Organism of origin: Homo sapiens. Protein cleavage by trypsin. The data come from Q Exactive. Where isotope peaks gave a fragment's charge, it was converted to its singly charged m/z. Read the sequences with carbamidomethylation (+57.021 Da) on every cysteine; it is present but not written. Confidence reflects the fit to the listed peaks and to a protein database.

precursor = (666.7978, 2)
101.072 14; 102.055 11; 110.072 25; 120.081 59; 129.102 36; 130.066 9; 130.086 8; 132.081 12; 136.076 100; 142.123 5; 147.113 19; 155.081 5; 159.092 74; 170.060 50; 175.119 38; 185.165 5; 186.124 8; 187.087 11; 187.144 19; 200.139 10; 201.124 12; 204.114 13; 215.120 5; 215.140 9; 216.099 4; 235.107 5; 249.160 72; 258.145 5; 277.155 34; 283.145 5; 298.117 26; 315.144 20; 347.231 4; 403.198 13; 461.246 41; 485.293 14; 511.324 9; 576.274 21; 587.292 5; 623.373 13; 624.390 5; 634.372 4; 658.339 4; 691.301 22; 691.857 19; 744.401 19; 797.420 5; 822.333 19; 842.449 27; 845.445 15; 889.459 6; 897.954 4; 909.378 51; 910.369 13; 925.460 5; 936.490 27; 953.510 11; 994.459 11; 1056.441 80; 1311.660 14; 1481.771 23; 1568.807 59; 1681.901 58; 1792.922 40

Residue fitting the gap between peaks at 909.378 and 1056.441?
Gap of 147.063 observed, consistent with residue mass 147.068 for phenylalanine (F).

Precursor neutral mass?
With 1.00728 as the proton mass, (m/z − 1.00728) × 2 = 1331.581 Da.

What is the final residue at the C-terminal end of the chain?
Arginine (R)

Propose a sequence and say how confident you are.
LYFSMDDGQTR (0.99)

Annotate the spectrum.
y1	175.12
y4	461.25
y5	576.27
y6	691.30
y7	822.33
y8	909.38
y9	1056.44
b2	277.16
a2	249.16
Q immonium	101.07
F immonium	120.08
Y immonium	136.08